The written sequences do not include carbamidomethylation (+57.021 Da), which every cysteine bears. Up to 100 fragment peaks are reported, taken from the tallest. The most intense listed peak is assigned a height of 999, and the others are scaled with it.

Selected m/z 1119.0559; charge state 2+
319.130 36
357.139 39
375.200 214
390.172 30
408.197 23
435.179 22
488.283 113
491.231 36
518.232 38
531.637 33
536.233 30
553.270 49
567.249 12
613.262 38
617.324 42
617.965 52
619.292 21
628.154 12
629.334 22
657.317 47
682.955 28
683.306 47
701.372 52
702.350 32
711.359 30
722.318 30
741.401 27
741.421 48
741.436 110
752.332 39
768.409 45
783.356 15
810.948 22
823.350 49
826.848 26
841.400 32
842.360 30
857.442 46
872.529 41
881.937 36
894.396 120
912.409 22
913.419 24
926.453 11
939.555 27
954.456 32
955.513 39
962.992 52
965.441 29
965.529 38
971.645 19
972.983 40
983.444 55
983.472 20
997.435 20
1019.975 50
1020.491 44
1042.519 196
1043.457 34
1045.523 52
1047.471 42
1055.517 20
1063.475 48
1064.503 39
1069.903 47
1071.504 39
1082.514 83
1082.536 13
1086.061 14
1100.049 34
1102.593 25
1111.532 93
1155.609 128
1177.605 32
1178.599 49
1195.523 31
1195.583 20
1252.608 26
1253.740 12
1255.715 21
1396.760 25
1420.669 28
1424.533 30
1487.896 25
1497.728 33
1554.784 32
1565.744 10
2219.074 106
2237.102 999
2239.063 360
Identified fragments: 375.20 (y(3)), 488.28 (y(4)), 741.42 (y(7)), 1042.52 (y(10)), 1155.61 (y(11)), 1396.76 (y(14)), 1554.78 (y(16)), 536.23 (b(5)), 683.31 (b(6)), 912.41 (b(9)), 983.44 (b(10)), 1082.51 (b(11)), 1195.58 (b(12)), 1252.61 (b(13)), 1045.52 (y(21)-H2O^2), 518.23 (b(5)-H2O), 722.32 (b(7)-H2O), 823.35 (b(8)-H2O), 894.40 (b(9)-H2O), 965.44 (b(10)-H2O), 1064.50 (b(11)-H2O), 1177.61 (b(12)-H2O), 2237.10 (precursor), 913.42 (b(9)+i)
Candidate: EAATYFGTAAVLGEDPGVIAER [high, 99%]
PTMs: none; Share of listed intensity explained: 48%; Backbone bonds with an ion: 11 of 21; From protein: Tetratricopeptide repeat family protein (CCNA_01396, A0A0H3C996); Residues: 62-83; Taxon: Caulobacter vibrioides; Order not shown by the fragments: E1-Y5, G7-T8, E14-D15, P16-V18, A20-R22

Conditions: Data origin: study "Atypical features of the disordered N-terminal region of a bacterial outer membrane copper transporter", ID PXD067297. The biological material was derived from Caulobacter vibrioides NA1000. Experimental condition: strain: NA1000; medium: PYE. Cleaved with trypsin. Instrument used: timsTOF Pro.